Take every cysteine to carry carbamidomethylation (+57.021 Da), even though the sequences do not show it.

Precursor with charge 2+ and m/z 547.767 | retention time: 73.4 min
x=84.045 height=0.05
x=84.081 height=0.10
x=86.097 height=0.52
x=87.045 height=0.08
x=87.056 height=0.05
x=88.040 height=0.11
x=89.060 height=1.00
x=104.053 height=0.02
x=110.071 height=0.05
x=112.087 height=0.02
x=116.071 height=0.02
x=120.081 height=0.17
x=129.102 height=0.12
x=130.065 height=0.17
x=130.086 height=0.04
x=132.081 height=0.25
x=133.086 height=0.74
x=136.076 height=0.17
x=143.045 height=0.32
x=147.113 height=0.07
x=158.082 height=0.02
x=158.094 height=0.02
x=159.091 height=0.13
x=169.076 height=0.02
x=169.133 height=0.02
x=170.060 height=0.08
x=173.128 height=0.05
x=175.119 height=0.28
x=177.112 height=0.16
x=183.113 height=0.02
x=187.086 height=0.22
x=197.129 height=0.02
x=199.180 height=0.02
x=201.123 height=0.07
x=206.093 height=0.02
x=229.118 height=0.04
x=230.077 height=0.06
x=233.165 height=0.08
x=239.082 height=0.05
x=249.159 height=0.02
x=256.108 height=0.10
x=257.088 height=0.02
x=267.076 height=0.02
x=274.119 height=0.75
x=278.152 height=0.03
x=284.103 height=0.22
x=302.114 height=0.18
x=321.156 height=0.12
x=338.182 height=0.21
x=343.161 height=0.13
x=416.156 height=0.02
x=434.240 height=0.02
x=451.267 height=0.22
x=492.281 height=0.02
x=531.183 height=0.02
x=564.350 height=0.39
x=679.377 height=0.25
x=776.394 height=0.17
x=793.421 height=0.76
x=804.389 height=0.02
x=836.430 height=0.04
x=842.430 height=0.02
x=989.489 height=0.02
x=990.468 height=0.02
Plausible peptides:
#1 DWNDLIYR [high, 99%]
Mods: none
Monoisotopic mass: 1093.5193 Da
From protein: Sphingomyelin phosphodiesterase (DPMN_009325, A0A9D4RXY7)
Location: 567-574
Fragment annotation:
- 86.097: imm. L/I
- 87.056: imm. N
- 88.040: a1
- 112.087: imm. R-NH3
- 136.076: imm. Y
- 158.094: y1-NH3
- 159.091: imm. W
- 175.119: y1
- 201.123: int. DL-CO
- 229.118: int. DL
- 230.077: int. ND
- 274.119: a2
- 284.103: b2-H2O
- 302.114: b2
- 321.156: y2-NH3
- 338.182: y2
- 343.161: int. NDL
- 416.156: b3
- 434.240: y3-NH3
- 451.267: y3
- 531.183: b4
- 564.350: y4
- 679.377: y5
- 776.394: y6-NH3
- 793.421: y6

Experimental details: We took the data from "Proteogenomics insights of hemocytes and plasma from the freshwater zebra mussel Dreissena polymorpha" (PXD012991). Sample: Dreissena polymorpha. Cleaved with trypsin. Spectra from Q Exactive.